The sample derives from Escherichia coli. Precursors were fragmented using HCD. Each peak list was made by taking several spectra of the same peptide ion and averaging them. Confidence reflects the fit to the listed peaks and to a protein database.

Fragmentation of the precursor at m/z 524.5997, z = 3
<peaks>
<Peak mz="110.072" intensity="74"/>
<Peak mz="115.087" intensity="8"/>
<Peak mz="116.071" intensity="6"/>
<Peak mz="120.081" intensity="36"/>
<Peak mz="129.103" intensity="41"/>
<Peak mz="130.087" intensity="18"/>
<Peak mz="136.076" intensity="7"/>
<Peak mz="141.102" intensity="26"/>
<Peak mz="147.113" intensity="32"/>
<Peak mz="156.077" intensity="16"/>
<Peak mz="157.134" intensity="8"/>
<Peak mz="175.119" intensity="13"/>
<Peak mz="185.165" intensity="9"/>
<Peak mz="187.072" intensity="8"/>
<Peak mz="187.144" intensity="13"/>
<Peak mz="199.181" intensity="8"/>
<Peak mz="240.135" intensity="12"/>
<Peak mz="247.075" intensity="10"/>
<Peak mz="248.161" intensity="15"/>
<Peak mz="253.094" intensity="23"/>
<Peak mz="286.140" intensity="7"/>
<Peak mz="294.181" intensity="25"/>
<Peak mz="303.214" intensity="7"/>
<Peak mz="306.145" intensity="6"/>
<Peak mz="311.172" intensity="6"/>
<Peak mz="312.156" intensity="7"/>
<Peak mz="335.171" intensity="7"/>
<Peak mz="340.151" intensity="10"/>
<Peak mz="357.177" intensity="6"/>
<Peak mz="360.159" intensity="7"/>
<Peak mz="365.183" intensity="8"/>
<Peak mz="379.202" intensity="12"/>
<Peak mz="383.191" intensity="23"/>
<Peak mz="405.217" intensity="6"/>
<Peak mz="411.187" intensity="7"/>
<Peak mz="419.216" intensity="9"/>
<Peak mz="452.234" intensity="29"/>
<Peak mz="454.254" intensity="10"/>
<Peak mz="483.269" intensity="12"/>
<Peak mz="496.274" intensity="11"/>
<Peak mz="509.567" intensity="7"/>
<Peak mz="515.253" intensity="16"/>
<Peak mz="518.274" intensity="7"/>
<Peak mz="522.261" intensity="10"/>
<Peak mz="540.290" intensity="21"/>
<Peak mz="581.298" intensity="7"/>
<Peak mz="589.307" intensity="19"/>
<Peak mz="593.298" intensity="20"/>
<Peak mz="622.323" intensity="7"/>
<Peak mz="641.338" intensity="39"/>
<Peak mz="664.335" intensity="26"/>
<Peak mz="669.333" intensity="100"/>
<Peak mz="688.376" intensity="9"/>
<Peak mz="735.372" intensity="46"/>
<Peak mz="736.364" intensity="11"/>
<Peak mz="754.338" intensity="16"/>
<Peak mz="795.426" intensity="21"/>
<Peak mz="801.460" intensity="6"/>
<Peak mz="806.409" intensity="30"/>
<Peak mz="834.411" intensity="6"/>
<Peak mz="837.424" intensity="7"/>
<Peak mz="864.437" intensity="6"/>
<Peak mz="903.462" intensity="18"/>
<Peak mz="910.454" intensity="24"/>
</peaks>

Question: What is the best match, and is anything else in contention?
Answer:
1. GRAPTGEPAAAAE(+14.02)MTK (prob. 99%)

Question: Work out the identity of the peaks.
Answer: 669.333 is b7; 735.372 is y7; 129.103 is y1-H2O; 641.338 is a7; 147.113 is y1; 806.409 is y8; 452.234 is y9 2+; 664.335 is y6; 540.290 is b6; 593.298 is y5; 130.087 is y1-NH3; 903.462 is y9; 248.161 is y2; 379.202 is y3; 483.269 is b5; 240.135 is internal PAA; 736.364 is y7 isotope; 522.261 is y4; 419.216 is b9 2+; 837.424 is b9; 335.171 is b7 2+; 286.140 is internal AAE(+14.02); 357.177 is internal AAAE(+14.02); 116.071 is y2-NH3 2+; 311.172 is internal PAAA

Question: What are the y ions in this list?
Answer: y1, y2, y3, y4, y5, y6, y7, y8 and y9.

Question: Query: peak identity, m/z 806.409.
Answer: The peak at m/z 806.409 is y8: the last 8 residues (AAAAEMTK), charge 1+.

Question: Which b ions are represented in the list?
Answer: b5, b6, b7 and b9.